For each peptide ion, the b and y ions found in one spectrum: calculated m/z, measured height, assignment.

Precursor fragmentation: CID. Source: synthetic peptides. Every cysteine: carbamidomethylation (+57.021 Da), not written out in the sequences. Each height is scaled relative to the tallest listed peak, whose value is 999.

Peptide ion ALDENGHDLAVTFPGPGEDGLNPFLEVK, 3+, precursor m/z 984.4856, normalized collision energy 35
375.224 ... 12 = y3
618.796 ... 35 = b12^2+
692.331 ... 35 = b13^2+
707.864 ... 94 = y13^2+
732.429 ... 106 = y6
736.375 ... 12 = y14^2+
740.857 ... 12 = b14^2+
769.368 ... 12 = b15^2+
784.901 ... 999 = y15^2+
846.472 ... 82 = y7
852.348 ... 24 = b8
858.436 ... 435 = y16^2+
908.959 ... 270 = y17^2+
910.926 ... 47 = b18^2+
958.494 ... 82 = y18^2+
959.556 ... 35 = y8
965.432 ... 35 = b9
968.440 ... 12 = b19^2+
1016.578 ... 71 = y9
1036.469 ... 82 = b10
1053.492 ... 59 = b21^2+
1110.514 ... 82 = b22^2+
1131.604 ... 94 = y10
1135.538 ... 223 = b11
1176.597 ... 47 = y22^2+
1232.574 ... 24 = b24^2+
1236.585 ... 153 = b12
1260.647 ... 24 = y11
1262.129 ... 24 = y24^2+
1289.116 ... 59 = b25^2+
1353.638 ... 59 = b26^2+
1383.654 ... 470 = b13
1403.172 ... 59 = b27^2+
1414.721 ... 71 = y13
1471.743 ... 59 = y14
1537.728 ... 35 = b15
1568.796 ... 259 = y15

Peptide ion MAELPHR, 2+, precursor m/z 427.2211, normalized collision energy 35
175.119 ... 240 = y1
203.085 ... 260 = b2
261.661 ... 40 = y4^2+
312.178 ... 30 = y2
326.182 ... 60 = y5^2+
332.127 ... 400 = b3
361.701 ... 90 = y6^2+
409.231 ... 999 = y3
445.212 ... 210 = b4
522.315 ... 260 = y4
651.357 ... 549 = y5
679.323 ... 60 = b6
722.394 ... 220 = y6

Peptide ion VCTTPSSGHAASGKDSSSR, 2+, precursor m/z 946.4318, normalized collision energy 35
436.215 ... 400 = y4
551.242 ... 180 = y5
580.276 ... 20 = y12^2+
667.308 ... 40 = y14^2+
715.835 ... 909 = y15^2+
736.358 ... 190 = y7
766.358 ... 230 = y16^2+
790.340 ... 110 = b8
816.882 ... 250 = y17^2+
823.390 ... 400 = y8
894.428 ... 450 = y9
896.898 ... 200 = y18^2+
927.399 ... 160 = b9
965.465 ... 290 = y10
998.436 ... 140 = b10
1069.473 ... 150 = b11
1102.524 ... 210 = y11
1156.505 ... 30 = b12
1159.545 ... 230 = y12
1246.577 ... 50 = y13
1333.609 ... 120 = y14
1341.622 ... 200 = b14
1430.662 ... 999 = y15
1456.649 ... 320 = b15
1531.710 ... 90 = y16

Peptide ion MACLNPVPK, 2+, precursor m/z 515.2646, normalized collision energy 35
203.085 ... 200 = b2
244.166 ... 624 = y2
277.668 ... 50 = y5^2+
343.234 ... 150 = y3
363.116 ... 400 = b3
414.226 ... 999 = y7^2+
440.287 ... 475 = y4
449.744 ... 225 = y8^2+
476.200 ... 150 = b4
554.330 ... 524 = y5
590.242 ... 300 = b5
667.414 ... 649 = y6
687.295 ... 25 = b6
786.364 ... 749 = b7
827.444 ... 924 = y7
883.416 ... 175 = b8
898.482 ... 250 = y8

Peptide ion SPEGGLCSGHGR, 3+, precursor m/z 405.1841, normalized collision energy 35
185.092 ... 239 = b2
232.140 ... 43 = y2
257.130 ... 109 = y5^2+
314.135 ... 130 = b3
337.145 ... 217 = y6^2+
369.199 ... 174 = y3
371.156 ... 43 = b4
393.687 ... 152 = y7^2+
422.198 ... 196 = y8^2+
426.221 ... 87 = y4
450.709 ... 999 = y9^2+
513.253 ... 152 = y5
515.230 ... 804 = y10^2+
541.262 ... 43 = b6
563.757 ... 152 = y11^2+
673.283 ... 65 = y6

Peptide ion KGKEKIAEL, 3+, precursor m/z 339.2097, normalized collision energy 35
132.102 ... 140 = y1
378.242 ... 40 = b7^2+
442.764 ... 20 = b8^2+
443.261 ... 999 = b4

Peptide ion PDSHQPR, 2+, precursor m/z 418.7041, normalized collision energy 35
175.119 ... 40 = y1
213.087 ... 240 = b2
269.148 ... 30 = y4^2+
272.172 ... 519 = y2
283.122 ... 10 = b5^2+
300.119 ... 90 = b3
312.664 ... 999 = y5^2+
370.178 ... 320 = y6^2+
400.230 ... 549 = y3
437.178 ... 120 = b4
537.289 ... 190 = y4
565.237 ... 210 = b5
624.321 ... 539 = y5
739.348 ... 130 = y6

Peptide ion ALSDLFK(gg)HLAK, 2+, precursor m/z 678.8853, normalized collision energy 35
218.150 ... 60 = y2
272.160 ... 30 = b3
331.234 ... 90 = y3
387.187 ... 130 = b4
429.253 ... 40 = y6^2+
445.243 ... 20 = b7^2+
468.293 ... 330 = y4
485.795 ... 160 = y7^2+
500.271 ... 90 = b5
513.772 ... 60 = b8^2+
543.309 ... 130 = y8^2+
570.314 ... 30 = b9^2+
586.825 ... 999 = y9^2+
605.833 ... 130 = b10^2+
643.367 ... 140 = y10^2+
647.340 ... 100 = b6
710.431 ... 360 = y5
857.499 ... 509 = y6
889.478 ... 170 = b7
970.583 ... 210 = y7
1026.537 ... 220 = b8
1085.610 ... 80 = y8
1139.621 ... 210 = b9
1172.642 ... 160 = y9
1210.658 ... 300 = b10

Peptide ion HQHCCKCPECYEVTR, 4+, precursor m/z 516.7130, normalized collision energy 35
175.119 ... 70 = y1
188.121 ... 50 = y3^2+
202.095 ... 40 = b3^2+
241.753 ... 20 = b5^3+
266.125 ... 40 = b2
276.167 ... 130 = y2
282.111 ... 40 = b4^2+
284.452 ... 20 = b6^3+
334.174 ... 90 = y5^2+
362.126 ... 50 = b5^2+
370.146 ... 90 = b8^3+
375.235 ... 569 = y3
403.184 ... 80 = b3
413.160 ... 420 = b9^3+
414.189 ... 190 = y6^2+
426.174 ... 90 = b6^2+
447.869 ... 40 = y10^3+
466.504 ... 519 = b10^3+
478.711 ... 80 = y7^2+
501.213 ... 110 = y11^3+
504.278 ... 999 = y4
506.189 ... 330 = b7^2+
520.858 ... 30 = b11^3+
527.237 ... 60 = y8^2+
554.715 ... 350 = b8^2+
563.214 ... 20 = b4
563.872 ... 370 = b12^3+
596.895 ... 60 = b13^3+
600.242 ... 70 = y13^3+
607.252 ... 40 = y9^2+
619.237 ... 310 = b9^2+
630.578 ... 20 = b14^3+
642.929 ... 100 = y14^3+
667.341 ... 559 = y5
671.300 ... 50 = y10^2+
699.252 ... 370 = b10^2+
723.245 ... 40 = b5
751.315 ... 70 = y11^2+
780.784 ... 130 = b11^2+
827.372 ... 210 = y6
831.331 ... 90 = y12^2+
845.305 ... 130 = b12^2+
894.839 ... 10 = b13^2+
956.414 ... 10 = y7

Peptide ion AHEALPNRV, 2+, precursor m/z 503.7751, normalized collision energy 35
209.103 ... 360 = b2
274.187 ... 20 = y2
299.687 ... 10 = y5^2+
338.146 ... 260 = b3
367.185 ... 10 = b7^2+
388.230 ... 30 = y3
399.727 ... 10 = y7^2+
409.183 ... 160 = b4
445.236 ... 170 = b8^2+
468.257 ... 180 = y8^2+
485.283 ... 999 = y4
522.267 ... 420 = b5
598.367 ... 170 = y5
669.404 ... 380 = y6
798.447 ... 699 = y7